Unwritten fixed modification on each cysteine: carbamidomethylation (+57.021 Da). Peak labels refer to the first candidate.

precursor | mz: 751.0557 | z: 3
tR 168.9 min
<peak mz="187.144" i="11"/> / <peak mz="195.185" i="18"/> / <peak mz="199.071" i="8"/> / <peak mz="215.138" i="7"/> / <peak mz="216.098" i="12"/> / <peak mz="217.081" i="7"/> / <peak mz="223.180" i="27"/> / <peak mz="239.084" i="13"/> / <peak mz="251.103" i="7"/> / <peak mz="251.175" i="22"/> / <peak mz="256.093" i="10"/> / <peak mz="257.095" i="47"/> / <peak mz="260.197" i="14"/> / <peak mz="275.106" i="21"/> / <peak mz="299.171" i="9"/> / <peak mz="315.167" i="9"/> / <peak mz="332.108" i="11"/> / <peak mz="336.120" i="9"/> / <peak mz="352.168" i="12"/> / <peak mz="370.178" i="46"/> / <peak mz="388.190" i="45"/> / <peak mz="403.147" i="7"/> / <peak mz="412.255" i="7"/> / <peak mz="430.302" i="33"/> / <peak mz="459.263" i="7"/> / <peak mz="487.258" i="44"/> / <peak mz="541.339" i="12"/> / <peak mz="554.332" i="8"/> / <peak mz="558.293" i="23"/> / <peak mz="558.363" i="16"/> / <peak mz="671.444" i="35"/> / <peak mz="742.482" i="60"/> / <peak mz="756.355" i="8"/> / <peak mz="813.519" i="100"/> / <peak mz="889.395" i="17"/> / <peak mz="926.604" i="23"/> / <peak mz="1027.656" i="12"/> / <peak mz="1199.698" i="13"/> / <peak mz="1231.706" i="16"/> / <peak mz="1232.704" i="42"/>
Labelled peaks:
- y2, 260.197
- y3++, 187.144
- y4, 430.302
- y5, 558.363
- y6, 671.444
- y7, 742.482
- y8, 813.519
- y9, 926.604
- y10, 1027.656
- y12, 1199.698
- b2, 275.106
- b3, 388.190
- b4, 487.258
- b5, 558.293
- b8, 889.395
- y5-NH3, 541.339
- b2-H2O, 257.095
- b3-H2O, 370.178
- b7-H2O, 756.355
- a4, 459.263
- internal-SE-H2O, 199.071
- internal-TL, 215.138
- internal-SE, 217.081
- internal-IQG, 299.171
- internal-SED, 332.108
- internal-DYG, 336.120
- internal-ASED, 403.147
- internal-IQGL, 412.255
Top hit: (+42.01)-MTLVASEDYGDTLAAIQGLLK [90%]
Mods: acetylation on the N-terminus | Chemical formula: C99H163N23O34S | Theoretical neutral mass: 2250.1454 Da | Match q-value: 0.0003 | From protein: Spectrin alpha chain, non-erythrocytic 1 (Sptan1, P16546)

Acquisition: Biological source: Mus musculus. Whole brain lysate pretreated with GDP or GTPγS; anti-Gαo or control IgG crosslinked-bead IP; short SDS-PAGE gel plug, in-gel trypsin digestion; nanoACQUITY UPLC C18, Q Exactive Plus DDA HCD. Experimental condition: material: whole brain lysate immunoprecipitate; treatment: anti-Gαo IP, GDP; dose: 100 µM nucleotide; extract: gel plug in-gel tryptic digest. Cleavage enzyme: trypsin. Note that the instrument was Q Exactive Plus.